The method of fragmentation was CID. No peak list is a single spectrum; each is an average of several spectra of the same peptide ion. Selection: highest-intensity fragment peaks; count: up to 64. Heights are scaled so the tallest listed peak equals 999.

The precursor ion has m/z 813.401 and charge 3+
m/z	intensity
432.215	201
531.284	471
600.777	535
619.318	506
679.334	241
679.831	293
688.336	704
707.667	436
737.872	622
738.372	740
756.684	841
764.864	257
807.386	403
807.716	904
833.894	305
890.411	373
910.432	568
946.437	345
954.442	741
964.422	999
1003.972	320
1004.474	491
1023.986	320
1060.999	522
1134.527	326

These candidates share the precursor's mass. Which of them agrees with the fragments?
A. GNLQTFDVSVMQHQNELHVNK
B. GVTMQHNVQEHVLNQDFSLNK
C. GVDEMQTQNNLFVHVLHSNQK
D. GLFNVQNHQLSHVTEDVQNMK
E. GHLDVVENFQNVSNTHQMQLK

GLFNVQNHQLSHVTEDVQNMK, labeled D.

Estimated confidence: 99%
Matched peaks:
432.22  b4
531.28  b5
600.78  y10^2+
619.32  y5
679.33  b12-H2O^2+
679.83  b12-NH3^2+
688.34  b12^2+
707.67  y18^3+
737.87  b13^2+
738.37  b13^2+ isotope
756.68  y19^3+
764.86  y13^2+
807.39  prec-H2O^3+
807.72  prec-NH3^3+
890.41  y15^2+
910.43  b8
954.44  y16^2+
964.42  y8
1003.97  y17^2+
1004.47  y17^2+ isotope
1023.99  b18^2+
1061.00  y18^2+
1134.53  y19^2+